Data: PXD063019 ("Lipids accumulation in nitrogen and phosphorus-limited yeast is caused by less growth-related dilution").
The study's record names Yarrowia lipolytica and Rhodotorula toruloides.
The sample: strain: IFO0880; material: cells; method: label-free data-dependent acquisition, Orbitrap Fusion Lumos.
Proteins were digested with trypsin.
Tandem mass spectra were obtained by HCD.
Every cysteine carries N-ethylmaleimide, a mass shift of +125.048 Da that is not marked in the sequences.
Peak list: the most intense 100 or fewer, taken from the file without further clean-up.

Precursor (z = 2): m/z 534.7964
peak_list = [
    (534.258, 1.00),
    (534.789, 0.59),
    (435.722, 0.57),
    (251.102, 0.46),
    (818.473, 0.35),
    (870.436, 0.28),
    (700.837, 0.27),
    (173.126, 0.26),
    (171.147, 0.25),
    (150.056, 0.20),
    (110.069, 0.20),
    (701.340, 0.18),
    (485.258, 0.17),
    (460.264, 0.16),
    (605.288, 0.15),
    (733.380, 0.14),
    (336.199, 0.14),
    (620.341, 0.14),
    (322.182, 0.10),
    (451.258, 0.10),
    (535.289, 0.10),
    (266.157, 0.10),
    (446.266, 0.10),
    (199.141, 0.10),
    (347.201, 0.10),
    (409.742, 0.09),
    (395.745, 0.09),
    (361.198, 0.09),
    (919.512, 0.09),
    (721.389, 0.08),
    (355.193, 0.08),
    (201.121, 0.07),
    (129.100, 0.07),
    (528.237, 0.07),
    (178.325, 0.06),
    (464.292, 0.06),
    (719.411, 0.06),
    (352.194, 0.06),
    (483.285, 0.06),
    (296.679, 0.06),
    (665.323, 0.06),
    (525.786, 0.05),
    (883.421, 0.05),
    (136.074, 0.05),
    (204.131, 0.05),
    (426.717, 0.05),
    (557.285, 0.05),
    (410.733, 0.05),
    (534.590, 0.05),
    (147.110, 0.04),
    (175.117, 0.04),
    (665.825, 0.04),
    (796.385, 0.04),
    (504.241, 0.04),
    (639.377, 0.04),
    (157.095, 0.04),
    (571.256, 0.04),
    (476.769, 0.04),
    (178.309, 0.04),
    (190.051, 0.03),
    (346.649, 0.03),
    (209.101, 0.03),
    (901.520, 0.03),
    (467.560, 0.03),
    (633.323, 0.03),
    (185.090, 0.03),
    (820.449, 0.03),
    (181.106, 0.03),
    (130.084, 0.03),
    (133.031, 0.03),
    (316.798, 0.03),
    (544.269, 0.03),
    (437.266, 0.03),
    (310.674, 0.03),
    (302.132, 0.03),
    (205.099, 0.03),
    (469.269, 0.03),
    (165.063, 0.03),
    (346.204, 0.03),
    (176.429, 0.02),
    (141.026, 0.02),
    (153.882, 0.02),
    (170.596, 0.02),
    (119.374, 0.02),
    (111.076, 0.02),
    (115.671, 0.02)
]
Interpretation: VVHKPTGVTM
Match confidence: confident
Other contenders: nothing close
Mods: none | Monoisotopic mass: 1067.5798 Da | Precursor error: -1.4 ppm | Share of listed intensity explained: 55% | Termini: one end was not made by the enzyme | Residues whose order the peaks leave open: P5-G7
Labelled peaks: 110.069: imm(H); 129.100: GV-CO internal; 150.056: y1; 157.095: GV internal; 171.147: a2; 173.126: VT-CO internal; 199.141: b2; 201.121: VT internal; 251.102: y2; 266.157: HK internal; 336.199: b3; 355.193: PTGV internal; 409.742: b8^2+; 426.717: y8-H2O^2+; 435.722: y8^2+; 451.258: b9-H2O^2+; 460.264: b9^2+; 464.292: b4; 485.258: y9^2+; 525.786: parent-H2O^2+; 534.789: parent^2+; 535.289: parent^2+ isotope; 605.288: y6; 719.411: b7; 733.380: y7; 818.473: b8; 870.436: y8; 901.520: b9-H2O